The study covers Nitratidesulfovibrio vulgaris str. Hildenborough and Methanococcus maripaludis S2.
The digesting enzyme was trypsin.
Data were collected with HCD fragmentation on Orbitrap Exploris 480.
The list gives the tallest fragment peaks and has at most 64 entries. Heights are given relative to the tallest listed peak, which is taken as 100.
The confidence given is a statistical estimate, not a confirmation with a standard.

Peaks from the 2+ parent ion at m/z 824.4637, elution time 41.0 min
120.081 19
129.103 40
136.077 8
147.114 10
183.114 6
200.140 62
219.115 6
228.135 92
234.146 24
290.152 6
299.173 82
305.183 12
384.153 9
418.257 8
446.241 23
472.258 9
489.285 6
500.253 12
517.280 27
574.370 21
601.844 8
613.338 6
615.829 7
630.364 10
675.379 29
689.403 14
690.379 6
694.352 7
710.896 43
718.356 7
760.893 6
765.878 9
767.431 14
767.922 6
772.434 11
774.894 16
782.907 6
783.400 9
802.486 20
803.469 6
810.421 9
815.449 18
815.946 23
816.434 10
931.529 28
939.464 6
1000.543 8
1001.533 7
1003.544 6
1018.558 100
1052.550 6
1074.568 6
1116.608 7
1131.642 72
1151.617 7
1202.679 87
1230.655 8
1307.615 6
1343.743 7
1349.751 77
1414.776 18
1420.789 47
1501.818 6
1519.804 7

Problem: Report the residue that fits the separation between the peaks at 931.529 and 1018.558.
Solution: Gap: 87.029 | Match: serine (S) | Residue mass: 87.032

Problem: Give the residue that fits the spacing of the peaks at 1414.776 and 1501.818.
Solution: The residue mass of serine (S) is 87.032, which matches the gap of 87.042.

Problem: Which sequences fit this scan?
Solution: NLAFALSELDRIASK
Match confidence: firm

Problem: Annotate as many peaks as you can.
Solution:
- y1, 147.11
- y2, 234.15
- y3, 305.18
- y5, 574.37
- y6, 689.40
- y7, 802.49
- y8, 931.53
- y9, 1018.56
- y10, 1131.64
- y11, 1202.68
- y11 2+, 601.84
- y12, 1349.75
- y12 2+, 675.38
- y13, 1420.79
- y13 2+, 710.90
- b2, 228.14
- b3, 299.17
- b4, 446.24
- b5, 517.28
- b6, 630.36
- b11, 1230.66
- b11 2+, 615.83
- b12, 1343.74
- b13, 1414.78
- b14, 1501.82
- y1-H2O, 129.10
- y9-H2O, 1000.54
- y9-NH3, 1001.53
- b5-NH3, 500.25
- b6-NH3, 613.34
- a2, 200.14
- a5, 489.29
- prec-H2O 2+, 815.45
- prec-NH3 2+, 815.95
- internal AF, 219.12
- internal AFA, 290.15
- imm. F, 120.08

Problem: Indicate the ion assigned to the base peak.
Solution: At m/z 1018.558 the ion is y9, which denotes the last 9 residues (SELDRIASK), charge 1+.

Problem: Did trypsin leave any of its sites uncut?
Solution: The number of missed sites is 1: after R11.